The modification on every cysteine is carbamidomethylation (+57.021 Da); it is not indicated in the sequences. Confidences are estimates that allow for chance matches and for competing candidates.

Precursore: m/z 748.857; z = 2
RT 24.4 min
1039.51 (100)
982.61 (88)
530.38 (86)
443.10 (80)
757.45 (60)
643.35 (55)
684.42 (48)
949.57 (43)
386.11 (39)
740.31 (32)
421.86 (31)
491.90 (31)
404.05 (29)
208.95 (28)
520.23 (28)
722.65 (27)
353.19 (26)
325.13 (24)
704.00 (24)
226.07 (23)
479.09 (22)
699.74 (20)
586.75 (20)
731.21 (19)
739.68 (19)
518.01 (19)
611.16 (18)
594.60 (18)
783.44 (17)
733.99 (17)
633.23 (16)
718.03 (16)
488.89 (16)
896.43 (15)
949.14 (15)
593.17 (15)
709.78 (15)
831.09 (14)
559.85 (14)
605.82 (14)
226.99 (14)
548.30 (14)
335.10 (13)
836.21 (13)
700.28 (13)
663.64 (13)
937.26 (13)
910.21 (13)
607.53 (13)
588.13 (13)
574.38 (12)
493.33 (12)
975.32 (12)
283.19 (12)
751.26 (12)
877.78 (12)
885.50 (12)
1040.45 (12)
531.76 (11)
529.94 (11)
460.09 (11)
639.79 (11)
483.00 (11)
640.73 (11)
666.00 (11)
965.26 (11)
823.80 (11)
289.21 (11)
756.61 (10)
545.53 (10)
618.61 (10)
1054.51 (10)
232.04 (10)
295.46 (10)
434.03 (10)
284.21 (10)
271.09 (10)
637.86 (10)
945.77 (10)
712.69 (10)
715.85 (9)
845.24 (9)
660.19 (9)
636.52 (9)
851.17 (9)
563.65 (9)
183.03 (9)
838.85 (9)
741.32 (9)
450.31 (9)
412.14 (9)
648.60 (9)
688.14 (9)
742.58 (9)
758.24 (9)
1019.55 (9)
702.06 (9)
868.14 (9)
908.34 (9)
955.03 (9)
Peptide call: EPGSSGPQNLSGPGGR
Assignment confidence: 99%
Monoisotopic mass: 1495.7015 Da; Matched intensity: 35%; Backbone bonds with an ion: 11 of 15; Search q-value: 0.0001; Species: Mus musculus; Order taken from the database: P2-S5, G15-R16
Matched peaks: {"232.04": "y2", "289.21": "y3", "353.19": "b4-H2O", "386.11": "y4", "443.10": "y5", "491.90": "y10++", "530.38": "y6", "643.35": "y7", "684.42": "y15++", "757.45": "y8", "885.50": "y9", "982.61": "y10", "1039.51": "y11", "1040.45": "y11 13C", "1054.51": "b11"}

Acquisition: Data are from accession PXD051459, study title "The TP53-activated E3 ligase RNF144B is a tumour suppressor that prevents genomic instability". The specimen is from Mus musculus. Sample details: material: oncogene-expressing (E1A, HRas G12V) mouse embryonic fibroblasts; genotype: control shRNA (Renilla); medium: DMEM with 10% FBS. The proteins were cleaved with trypsin. Peptides were fragmented with HCD and the spectra were recorded on Orbitrap Eclipse. Low-resolution MS/MS; allow 0.5 m/z on fragment masses.